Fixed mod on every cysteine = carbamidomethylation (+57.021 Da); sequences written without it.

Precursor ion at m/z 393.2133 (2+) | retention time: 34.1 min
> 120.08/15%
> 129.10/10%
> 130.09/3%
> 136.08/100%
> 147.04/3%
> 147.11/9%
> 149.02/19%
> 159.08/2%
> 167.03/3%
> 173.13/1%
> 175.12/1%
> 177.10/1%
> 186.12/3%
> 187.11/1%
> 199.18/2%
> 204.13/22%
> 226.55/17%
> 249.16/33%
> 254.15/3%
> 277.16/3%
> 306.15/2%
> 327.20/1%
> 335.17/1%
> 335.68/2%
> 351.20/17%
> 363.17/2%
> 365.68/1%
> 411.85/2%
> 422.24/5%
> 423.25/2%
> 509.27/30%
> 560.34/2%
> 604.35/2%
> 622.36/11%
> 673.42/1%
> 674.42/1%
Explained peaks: 147.11 (y1); 204.13 (y2); 351.20 (y3); 422.24 (y4); 509.27 (y5); 622.36 (y6); 277.16 (b2); 129.10 (y1-H2O); 130.09 (y1-NH3); 186.12 (y2-H2O); 187.11 (y2-NH3); 249.16 (a2); 159.08 (internal SA); 306.15 (internal SAF); 363.17 (internal SAFG); 120.08 (Imm-F); 136.08 (Imm-Y)
Best match: YLSAFGK, 99%
PTMs: none | Formula: C38H56N8O10 | Calculated mass: 784.4119 Da | Share of listed intensity explained: 81% | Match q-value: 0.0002 | Measured neutral mass: 784.412 Da

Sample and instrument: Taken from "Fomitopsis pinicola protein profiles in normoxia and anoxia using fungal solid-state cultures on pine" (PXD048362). Sampled organism(s): Fomitopsis pinicola. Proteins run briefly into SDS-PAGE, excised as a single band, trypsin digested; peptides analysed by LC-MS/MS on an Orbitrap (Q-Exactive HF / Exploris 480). Digested with trypsin. Measured on Orbitrap Exploris 480.